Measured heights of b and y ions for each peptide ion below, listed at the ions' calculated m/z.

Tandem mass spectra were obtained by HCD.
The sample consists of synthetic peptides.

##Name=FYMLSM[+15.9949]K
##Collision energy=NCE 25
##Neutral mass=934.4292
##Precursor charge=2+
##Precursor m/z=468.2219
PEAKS
(147.113 : 13) <y1>
(294.148 : 31) <y2>
(311.139 : 381) <b2>
(313.156 : 27) <y5^2>
(381.180 : 151) <y3>
(394.688 : 35) <y6^2>
(442.180 : 47) <b3>
(494.264 : 236) <y4>
(555.264 : 5) <b4>
(625.305 : 999) <y5>
(788.368 : 257) <y6>
$$$$

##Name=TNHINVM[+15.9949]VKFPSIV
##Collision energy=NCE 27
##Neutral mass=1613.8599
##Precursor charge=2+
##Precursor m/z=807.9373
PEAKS
(231.170 : 92) <y2>
(353.157 : 878) <b3>
(415.255 : 999) <y4>
(466.241 : 474) <b4>
(562.324 : 340) <y5>
(580.284 : 128) <b5>
(600.813 : 173) <b10^2>
(649.340 : 162) <b11^2>
(679.352 : 311) <b6>
(690.419 : 130) <y6>
(692.856 : 284) <b12^2>
(700.392 : 672) <y12^2>
(749.398 : 769) <b13^2>
(826.388 : 183) <b7>
(925.456 : 386) <b8>
(936.522 : 248) <y8>
(1035.591 : 107) <y9>
(1053.551 : 196) <b9>
(1149.634 : 513) <y10>
(1200.619 : 405) <b10>
(1262.718 : 145) <y11>
$$$$

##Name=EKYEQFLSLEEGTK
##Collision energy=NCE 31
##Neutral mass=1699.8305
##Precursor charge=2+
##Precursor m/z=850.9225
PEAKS
(147.113 : 151) <y1>
(248.160 : 96) <y2>
(258.145 : 259) <b2>
(305.182 : 439) <y3>
(421.208 : 555) <b3>
(434.225 : 435) <y4>
(550.251 : 206) <b4>
(563.267 : 377) <y5>
(676.351 : 308) <y6>
(678.309 : 102) <b5>
(763.383 : 999) <y7>
(786.401 : 302) <y13^2>
(825.378 : 89) <b6>
(876.467 : 830) <y8>
(938.462 : 100) <b7>
(1023.536 : 947) <y9>
(1025.494 : 48) <b8>
(1138.578 : 60) <b9>
(1151.594 : 582) <y10>
(1267.620 : 55) <b10>
(1280.637 : 674) <y11>
(1396.663 : 20) <b11>
(1443.700 : 861) <y12>
(1453.685 : 45) <b12>
(1554.732 : 19) <b13>
$$$$

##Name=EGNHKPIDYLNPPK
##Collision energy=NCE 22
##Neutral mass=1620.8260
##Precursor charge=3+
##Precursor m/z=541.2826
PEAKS
(147.113 : 116) <y1>
(244.166 : 208) <y2>
(332.164 : 84) <b6^2>
(341.218 : 999) <y3>
(366.208 : 207) <y6^2>
(388.706 : 680) <b7^2>
(423.721 : 62) <y7^2>
(438.173 : 80) <b4>
(446.220 : 945) <b8^2>
(455.261 : 416) <y4>
(527.751 : 358) <b9^2>
(528.790 : 823) <y9^2>
(566.268 : 207) <b5>
(568.345 : 394) <y5>
(584.293 : 310) <b10^2>
(592.837 : 429) <y10^2>
(641.315 : 931) <b11^2>
(661.367 : 301) <y11^2>
(689.841 : 184) <b12^2>
(718.388 : 92) <y12^2>
(731.409 : 846) <y6>
(738.367 : 102) <b13^2>
(746.899 : 81) <y13^2>
(846.436 : 863) <y7>
(1056.572 : 61) <y9>
$$$$

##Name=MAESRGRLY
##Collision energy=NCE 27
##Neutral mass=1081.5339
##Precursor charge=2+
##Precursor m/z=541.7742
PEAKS
(182.081 : 82) <y1>
(203.085 : 136) <b2>
(295.165 : 42) <y2>
(332.127 : 32) <b3>
(376.214 : 999) <y6^2>
(394.695 : 301) <b7^2>
(440.735 : 23) <y7^2>
(451.237 : 114) <b8^2>
(476.254 : 52) <y8^2>
(508.288 : 109) <y4>
(575.261 : 42) <b5>
$$$$

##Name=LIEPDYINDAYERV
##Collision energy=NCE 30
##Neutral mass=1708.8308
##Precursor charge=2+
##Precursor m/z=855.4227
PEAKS
(227.175 : 767) <b2>
(274.187 : 115) <y2>
(356.218 : 174) <b3>
(403.230 : 90) <y3>
(490.246 : 17) <y8^2>
(566.293 : 146) <y4>
(568.298 : 11) <b5>
(571.777 : 21) <y9^2>
(629.291 : 12) <y10^2>
(637.330 : 305) <y5>
(677.817 : 721) <y11^2>
(731.361 : 38) <b6>
(742.339 : 36) <y12^2>
(752.357 : 200) <y6>
(866.400 : 718) <y7>
(979.484 : 349) <y8>
(1142.548 : 266) <y9>
(1257.575 : 158) <y10>
(1354.627 : 999) <y11>
(1483.670 : 208) <y12>
$$$$

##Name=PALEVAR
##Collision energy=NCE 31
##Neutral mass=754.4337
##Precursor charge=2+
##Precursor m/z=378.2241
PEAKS
(169.097 : 479) <b2>
(175.119 : 271) <y1>
(246.156 : 43) <y2>
(282.181 : 84) <b3>
(345.224 : 212) <y3>
(474.267 : 364) <y4>
(587.351 : 859) <y5>
(658.388 : 999) <y6>
$$$$

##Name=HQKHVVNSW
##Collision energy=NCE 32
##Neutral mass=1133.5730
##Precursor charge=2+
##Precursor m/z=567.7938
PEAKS
(205.097 : 517) <y1>
(266.125 : 650) <b2>
(292.129 : 999) <y2>
(315.677 : 224) <b5^2>
(365.211 : 261) <b6^2>
(394.220 : 275) <b3>
(422.233 : 469) <b7^2>
(465.749 : 642) <b8^2>
(630.347 : 480) <b5>
(729.415 : 539) <b6>
(843.458 : 293) <b7>
(869.463 : 199) <y7>
(930.490 : 146) <b8>
(997.521 : 208) <y8>
$$$$

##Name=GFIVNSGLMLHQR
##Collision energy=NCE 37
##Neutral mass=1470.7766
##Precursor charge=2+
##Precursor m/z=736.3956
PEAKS
(175.119 : 724) <y1>
(205.097 : 534) <b2>
(303.178 : 175) <y2>
(318.181 : 342) <b3>
(440.236 : 243) <y3>
(471.253 : 98) <y8^2>
(684.361 : 304) <y5>
(797.445 : 115) <y6>
(854.466 : 393) <y7>
(941.499 : 506) <y8>
(1055.542 : 999) <y9>
(1154.610 : 559) <y10>
$$$$

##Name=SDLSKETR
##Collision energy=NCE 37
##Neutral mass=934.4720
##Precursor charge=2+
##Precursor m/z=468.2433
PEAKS
(175.119 : 190) <y1>
(203.066 : 224) <b2>
(267.156 : 49) <y4^2>
(276.167 : 440) <y2>
(310.672 : 139) <y5^2>
(316.150 : 55) <b3>
(367.214 : 100) <y6^2>
(403.182 : 15) <b4>
(405.209 : 264) <y3>
(424.727 : 59) <y7^2>
(533.304 : 330) <y4>
(620.336 : 999) <y5>
(660.320 : 12) <b6>
(733.420 : 247) <y6>
(761.368 : 3) <b7>
(848.447 : 39) <y7>
$$$$

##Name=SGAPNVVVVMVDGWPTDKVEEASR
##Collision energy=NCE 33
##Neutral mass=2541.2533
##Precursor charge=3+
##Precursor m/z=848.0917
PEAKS
(145.061 : 276) <b2>
(175.119 : 115) <y1>
(216.098 : 136) <b3>
(262.151 : 42) <y2>
(313.151 : 42) <b4>
(333.188 : 114) <y3>
(409.722 : 34) <y7^2>
(427.194 : 60) <b5>
(462.231 : 115) <y4>
(526.262 : 210) <b6>
(566.286 : 429) <y10^2>
(591.273 : 142) <y5>
(625.330 : 94) <b7>
(659.325 : 58) <y11^2>
(687.836 : 236) <y12^2>
(690.342 : 126) <y6>
(745.350 : 148) <y13^2>
(794.884 : 196) <y14^2>
(818.437 : 178) <y7>
(860.404 : 295) <y15^2>
(909.938 : 329) <y16^2>
(933.464 : 58) <y8>
(954.508 : 28) <b10>
(959.472 : 390) <y17^2>
(1009.007 : 295) <y18^2>
(1034.511 : 67) <y9>
(1053.576 : 99) <b11>
(1058.541 : 109) <y19^2>
(1115.562 : 67) <y20^2>
(1131.564 : 999) <y10>
(1164.089 : 61) <y21^2>
(1168.603 : 33) <b12>
(1317.643 : 55) <y11>
(1374.665 : 201) <y12>
(1489.692 : 236) <y13>
(1588.760 : 102) <y14>
(1719.801 : 51) <y15>
(1818.869 : 33) <y16>
$$$$

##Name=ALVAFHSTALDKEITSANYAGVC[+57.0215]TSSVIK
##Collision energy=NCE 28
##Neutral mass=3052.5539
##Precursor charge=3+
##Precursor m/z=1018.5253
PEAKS
(147.113 : 266) <y1>
(185.128 : 449) <b2>
(260.197 : 163) <y2>
(284.197 : 492) <b3>
(355.234 : 263) <b4>
(359.265 : 99) <y3>
(446.297 : 115) <y4>
(502.302 : 117) <b5>
(533.329 : 116) <y5>
(634.377 : 226) <y6>
(639.361 : 262) <b6>
(692.367 : 501) <b13^2>
(726.393 : 257) <b7>
(748.909 : 220) <b14^2>
(794.408 : 502) <y7>
(799.433 : 80) <b15^2>
(827.441 : 210) <b8>
(842.949 : 79) <b16^2>
(878.467 : 126) <b17^2>
(893.476 : 191) <y8>
(898.478 : 233) <b9>
(935.489 : 128) <b18^2>
(950.498 : 999) <y9>
(964.493 : 159) <y18^2>
(1011.562 : 501) <b10>
(1017.021 : 116) <b19^2>
(1021.535 : 939) <y10>
(1052.539 : 117) <b20^2>
(1078.549 : 77) <y20^2>
(1081.050 : 111) <b21^2>
(1126.589 : 569) <b11>
(1184.598 : 438) <y11>
(1208.107 : 115) <y23^2>
(1254.684 : 114) <b12>
(1276.637 : 206) <y24^2>
(1298.641 : 555) <y12>
(1304.639 : 108) <b25^2>
(1369.678 : 263) <y13>
(1385.689 : 122) <y26^2>
(1456.710 : 367) <y14>
(1496.811 : 78) <b14>
(1557.758 : 420) <y15>
(1670.842 : 125) <y16>
$$$$